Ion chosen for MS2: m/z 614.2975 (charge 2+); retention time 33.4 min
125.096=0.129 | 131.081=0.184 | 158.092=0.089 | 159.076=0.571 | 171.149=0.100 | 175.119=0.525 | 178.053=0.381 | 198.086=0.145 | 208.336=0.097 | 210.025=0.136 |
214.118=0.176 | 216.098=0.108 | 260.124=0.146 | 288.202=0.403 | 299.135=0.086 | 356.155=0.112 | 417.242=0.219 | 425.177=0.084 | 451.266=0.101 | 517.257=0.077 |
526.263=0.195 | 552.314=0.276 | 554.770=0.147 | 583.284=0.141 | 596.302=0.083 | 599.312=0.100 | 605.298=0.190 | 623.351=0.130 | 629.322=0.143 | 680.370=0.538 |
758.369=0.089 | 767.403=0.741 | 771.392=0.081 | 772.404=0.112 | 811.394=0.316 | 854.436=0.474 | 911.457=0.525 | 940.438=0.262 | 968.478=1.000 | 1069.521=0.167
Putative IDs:
* TGTGGSSGATYLR (confidence 90%)
Modifications: none | Calculated monoisotopic mass: 1226.5891 Da | Protein match: Tryptophan 2,3-dioxygenase (kynA, A0A9R0P3N4) | Stretches of unproven order: T1-G2
Assignments: y(1) = 175.119; y(2) = 288.202; y(3) = 451.266; y(4) = 552.314; y(5) = 623.351; y(6) = 680.370; y(7) = 767.403; y(8) = 854.436; y(9) = 911.457; y(10) = 968.478; y(11) = 1069.521; b(2) = 159.076; b(3) = 260.124; y(1)-NH3 = 158.092; y(11)-H2O(2+) = 526.263; y(12)-H2O(2+) = 554.770; b(4)-H2O = 299.135; b(5)-H2O = 356.155; a(2) = 131.081; parent-H2O(2+) = 605.298; internal-GTG-H2O = 198.086; internal-GTG = 216.098

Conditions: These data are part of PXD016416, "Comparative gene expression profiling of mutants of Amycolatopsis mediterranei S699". Organism(s): Amycolatopsis mediterranei S699. Sample conditions: material: cells. Proteolysis: trypsin. The instrument was Q Exactive.